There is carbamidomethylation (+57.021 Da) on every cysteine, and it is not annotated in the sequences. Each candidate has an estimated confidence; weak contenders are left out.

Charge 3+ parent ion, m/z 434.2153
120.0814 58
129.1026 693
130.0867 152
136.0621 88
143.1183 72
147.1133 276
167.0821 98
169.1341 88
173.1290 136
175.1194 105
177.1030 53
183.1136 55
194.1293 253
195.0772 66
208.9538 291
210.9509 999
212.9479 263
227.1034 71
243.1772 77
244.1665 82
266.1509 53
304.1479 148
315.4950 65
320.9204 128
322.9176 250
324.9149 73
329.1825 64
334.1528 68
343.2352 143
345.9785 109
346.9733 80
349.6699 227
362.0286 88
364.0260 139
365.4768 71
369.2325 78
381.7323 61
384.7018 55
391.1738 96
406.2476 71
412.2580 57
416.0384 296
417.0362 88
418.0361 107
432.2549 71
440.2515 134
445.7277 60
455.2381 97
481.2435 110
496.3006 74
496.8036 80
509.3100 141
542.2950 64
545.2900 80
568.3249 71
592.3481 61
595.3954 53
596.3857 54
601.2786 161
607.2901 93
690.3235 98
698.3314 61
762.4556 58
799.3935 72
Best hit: LKATVT[Phospho]PS[Phospho]PVK, 75%; LKAT[Phospho]VTPS[Phospho]PVK, 25%
Same sequence; the site is what is uncertain.
Measured neutral mass: 1299.624 Da
Peaks accounted for for the leading candidate: 129.1026 (y1-H2O); 130.0867 (y1-NH3); 147.1133 (y1); 304.1479 (y5²⁺); 343.2352 (y3); 412.2580 (y4-H3PO4); 445.7277 (y8-H3PO4²⁺); 481.2435 (y9-H3PO4²⁺); 496.3006 (b5-NH3); 509.3100 (y5-H3PO4); 545.2900 (y10-H3PO4²⁺); 596.3857 (b6-H3PO4); 607.2901 (y5); 690.3235 (y6-H3PO4)

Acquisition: Species in the dataset: Saccharomyces cerevisiae and Homo sapiens. Recorded for this sample: extract: phosphopeptides (Fe(III)-IMAC enrichment). MS instrument: Orbitrap Fusion Lumos.